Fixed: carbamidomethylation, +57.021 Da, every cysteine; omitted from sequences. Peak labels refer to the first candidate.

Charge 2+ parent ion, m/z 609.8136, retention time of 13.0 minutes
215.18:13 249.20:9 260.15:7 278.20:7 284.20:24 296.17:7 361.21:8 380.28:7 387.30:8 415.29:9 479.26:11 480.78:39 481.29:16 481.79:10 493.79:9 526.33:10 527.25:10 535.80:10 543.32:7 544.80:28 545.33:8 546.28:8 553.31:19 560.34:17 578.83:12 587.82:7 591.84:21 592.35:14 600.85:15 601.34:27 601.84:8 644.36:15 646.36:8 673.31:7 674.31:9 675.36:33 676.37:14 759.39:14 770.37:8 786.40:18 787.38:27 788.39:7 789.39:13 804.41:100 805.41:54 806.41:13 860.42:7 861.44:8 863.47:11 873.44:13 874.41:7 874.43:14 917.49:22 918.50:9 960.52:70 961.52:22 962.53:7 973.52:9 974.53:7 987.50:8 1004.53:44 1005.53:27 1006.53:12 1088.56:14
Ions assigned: 361.21 y3+ +DNL | 560.34 y5+ +KA | 675.36 y6+ +D | 804.41 y7+ +E | 917.49 y8+ +I | 1004.53 y9+ +S | 553.31 y10++ +T | 215.18 b2+ +LT | 415.29 b4+ +SI | 973.52 b9+ | 543.32 y5-NH3+ | 786.40 y7-H2O+ | 987.50 y9-NH3+ | 1088.56 y10-NH3+ | 284.20 b3-H2O+ | 526.33 b5-H2O+ | 770.37 b7-NH3+ | 387.30 a4+ | 787.38 b7+ or y7-NH3+ | 600.85 p-H2O++ | 676.37 y6+ isotope | 805.41 y7+ isotope | 918.50 y8+ isotope | 974.53 b9+ isotope | 1005.53 y9+ isotope
Call: LTSIEDKADNL (99%)
Modified residues: none | Elemental formula: C51H87N13O21 | Measured neutral mass: 1217.613 Da | Residues the ladder does not order: K7-A8, N10-L11

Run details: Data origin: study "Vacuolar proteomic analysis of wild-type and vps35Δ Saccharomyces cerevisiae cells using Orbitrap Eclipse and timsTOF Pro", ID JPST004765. Taxonomy: Saccharomyces cerevisiae. Recorded for this sample: strain: BY4741; material: isolated vacuoles; genotype: vps35 deletion; time: stationary phase. The protease used was trypsin. Fragment masses are of low resolution, good to about 0.5 m/z.